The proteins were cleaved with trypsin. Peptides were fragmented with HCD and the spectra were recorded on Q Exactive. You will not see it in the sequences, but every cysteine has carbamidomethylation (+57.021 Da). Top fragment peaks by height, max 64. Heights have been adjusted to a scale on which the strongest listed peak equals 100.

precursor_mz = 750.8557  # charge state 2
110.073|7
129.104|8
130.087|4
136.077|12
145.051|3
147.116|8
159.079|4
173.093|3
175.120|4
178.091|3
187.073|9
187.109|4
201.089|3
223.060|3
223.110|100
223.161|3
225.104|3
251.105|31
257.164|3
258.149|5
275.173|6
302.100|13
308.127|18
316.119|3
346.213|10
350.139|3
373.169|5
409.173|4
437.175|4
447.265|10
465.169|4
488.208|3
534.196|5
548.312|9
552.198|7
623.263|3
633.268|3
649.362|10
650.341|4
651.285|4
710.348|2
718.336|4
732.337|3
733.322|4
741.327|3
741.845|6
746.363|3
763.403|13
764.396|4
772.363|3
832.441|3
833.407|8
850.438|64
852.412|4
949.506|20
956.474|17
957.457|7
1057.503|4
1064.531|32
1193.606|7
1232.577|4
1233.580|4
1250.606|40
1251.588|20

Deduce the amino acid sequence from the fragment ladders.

The precursor ion at m/z 750.8557 carries charge 2+, so its neutral mass is 1499.697 Da.

Start at 19.018 (water plus a proton) and follow the y series from the C-terminus:
y1 147.116: +128.098 = K
y2 275.173: +128.057 = Q
y3 346.213: +71.040 = A
y4 447.265: +101.052 = T
y5 548.312: +101.047 = T
y6 649.362: +101.050 = T
y7 763.403: +114.041 = N
y8 850.438: +87.035 = S
y9 949.506: +99.068 = V
y10 1064.531: +115.025 = D
y ion 1250.606: +186.075 = maybe W, or A + D, or E + G; order not shown
Step from the final y ion to the whole peptide (MH+): 250.10 = maybe S + Y; order not shown

b series, reading in from the N-terminus, initial value a proton (1.007):
b2 251.105: +250.098 = maybe S + Y; order not shown
b3 308.127: +57.022 = G
b4 437.175: +129.048 = E
b5 552.198: +115.023 = D

Sequence with mass gaps: <gap 250.098>GEDVSNTTTAQK.

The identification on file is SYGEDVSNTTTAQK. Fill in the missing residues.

The gap of 250.098 is SY, calculated 250.095.
The whole peptide comes to 1499.674 Da, against 1499.697 measured.

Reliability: secure
Annotated peaks:
| m/z | ion |
|---|---|
| 129.104 | y1-H2O+ |
| 130.087 | y1-NH3+ |
| 136.077 | Y immonium |
| 147.116 | y1+ |
| 159.079 | internal-GE-CO |
| 173.093 | internal-TA |
| 187.073 | internal-GE |
| 187.109 | internal-VS |
| 223.110 | a2+ |
| 251.105 | b2+ |
| 257.164 | y2-H2O+ |
| 258.149 | y2-NH3+ |
| 275.173 | y2+ |
| 302.100 | internal-GED |
| 308.127 | b3+ |
| 346.213 | y3+ |
| 350.139 | internal-YGE |
| 437.175 | b4+ |
| 447.265 | y4+ |
| 465.169 | internal-YGED |
| 534.196 | b5-H2O+ |
| 548.312 | y5+ |
| 552.198 | b5+ |
| 633.268 | b6-H2O+ |
| 649.362 | y6+ |
| 741.845 | p-H2O++ |
| 746.363 | y7-NH3+ |
| 763.403 | y7+ |
| 832.441 | y8-H2O+ |
| 833.407 | y8-NH3+ |
| 850.438 | y8+ |
| 949.506 | y9+ |
| 1064.531 | y10+ |
| 1232.577 | y12-H2O+ |
| 1233.580 | y12-NH3+ |
| 1250.606 | y12+ |